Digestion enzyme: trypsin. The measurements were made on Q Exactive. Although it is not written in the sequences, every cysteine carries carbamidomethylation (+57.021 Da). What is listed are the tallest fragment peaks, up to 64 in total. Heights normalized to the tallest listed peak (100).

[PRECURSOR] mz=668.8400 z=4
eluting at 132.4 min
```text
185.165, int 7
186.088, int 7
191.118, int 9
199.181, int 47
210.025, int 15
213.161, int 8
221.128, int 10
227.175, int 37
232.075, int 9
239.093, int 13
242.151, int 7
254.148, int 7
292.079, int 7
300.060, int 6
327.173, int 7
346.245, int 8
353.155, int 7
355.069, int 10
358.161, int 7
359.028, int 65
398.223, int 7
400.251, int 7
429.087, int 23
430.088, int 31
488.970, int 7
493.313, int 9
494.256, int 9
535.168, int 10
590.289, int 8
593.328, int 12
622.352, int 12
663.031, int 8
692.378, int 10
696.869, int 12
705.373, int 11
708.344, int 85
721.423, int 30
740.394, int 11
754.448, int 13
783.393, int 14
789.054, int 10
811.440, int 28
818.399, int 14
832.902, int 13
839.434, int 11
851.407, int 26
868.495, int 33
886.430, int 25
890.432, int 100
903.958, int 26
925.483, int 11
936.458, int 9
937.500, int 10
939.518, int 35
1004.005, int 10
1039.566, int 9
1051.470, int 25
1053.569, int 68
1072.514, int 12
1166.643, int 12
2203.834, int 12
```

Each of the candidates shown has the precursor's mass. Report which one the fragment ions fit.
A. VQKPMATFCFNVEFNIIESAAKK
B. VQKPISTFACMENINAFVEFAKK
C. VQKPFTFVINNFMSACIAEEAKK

Candidate B. Counting the matched b and y ions gives 1 for A, 11 for B and 1 for C.

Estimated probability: 90%
Fragment assignments:
y3: 346.245
y4: 493.313
y5: 622.352
y12-NH3++: 696.869
y12++: 705.373
y6: 721.423
b7: 754.448
y7: 868.495
y15++: 886.430
y8: 939.518
y9: 1053.569
y10: 1166.643